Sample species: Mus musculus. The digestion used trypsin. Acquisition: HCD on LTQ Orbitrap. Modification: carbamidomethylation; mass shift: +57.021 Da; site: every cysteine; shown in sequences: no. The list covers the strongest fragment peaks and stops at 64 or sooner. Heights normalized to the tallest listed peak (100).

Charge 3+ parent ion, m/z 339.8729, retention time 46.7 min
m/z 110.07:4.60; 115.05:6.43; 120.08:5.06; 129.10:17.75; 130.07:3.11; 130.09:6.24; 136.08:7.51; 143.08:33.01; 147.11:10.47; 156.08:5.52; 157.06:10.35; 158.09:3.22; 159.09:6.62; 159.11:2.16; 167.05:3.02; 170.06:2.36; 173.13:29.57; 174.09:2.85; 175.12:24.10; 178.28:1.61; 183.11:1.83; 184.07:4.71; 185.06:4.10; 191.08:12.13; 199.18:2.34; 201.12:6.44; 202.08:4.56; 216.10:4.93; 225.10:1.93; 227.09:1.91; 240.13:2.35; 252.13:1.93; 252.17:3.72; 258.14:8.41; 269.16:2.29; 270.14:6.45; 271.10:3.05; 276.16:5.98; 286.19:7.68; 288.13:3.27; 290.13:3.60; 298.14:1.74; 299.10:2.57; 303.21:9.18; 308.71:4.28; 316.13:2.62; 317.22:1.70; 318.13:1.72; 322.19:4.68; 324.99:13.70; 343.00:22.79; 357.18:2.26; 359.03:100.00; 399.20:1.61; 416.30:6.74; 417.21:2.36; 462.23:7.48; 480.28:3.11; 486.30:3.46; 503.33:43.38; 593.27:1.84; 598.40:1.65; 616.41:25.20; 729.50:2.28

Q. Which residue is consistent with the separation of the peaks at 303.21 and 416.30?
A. The gap comes to 113.09. The residue that fits is leucine or isoleucine (L/I), residue mass 113.08.

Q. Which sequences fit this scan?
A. SNSLISIKR
Assignment confidence: firm
Close rivals: none in contention

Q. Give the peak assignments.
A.
175.12,y1
303.21,y2
416.30,y3
503.33,y4
252.17,y4++
616.41,y5
308.71,y5++
729.50,y6
202.08,b2
158.09,y1-NH3
286.19,y2-NH3
486.30,y4-NH3
598.40,y5-H2O
184.07,b2-H2O
185.06,b2-NH3
271.10,b3-H2O
174.09,a2

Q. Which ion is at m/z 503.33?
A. The ion y4 gives the peak at m/z 503.33; it corresponds to the last 4 residues (SIKR), charge 1+.

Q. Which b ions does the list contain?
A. b2.

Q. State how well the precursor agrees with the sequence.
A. The calculated m/z is 339.8732, so the error is -1.0 ppm.

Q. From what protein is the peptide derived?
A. U5 small nuclear ribonucleoprotein 200 kDa helicase (Snrnp200, Q6P4T2), residues 2073 to 2081.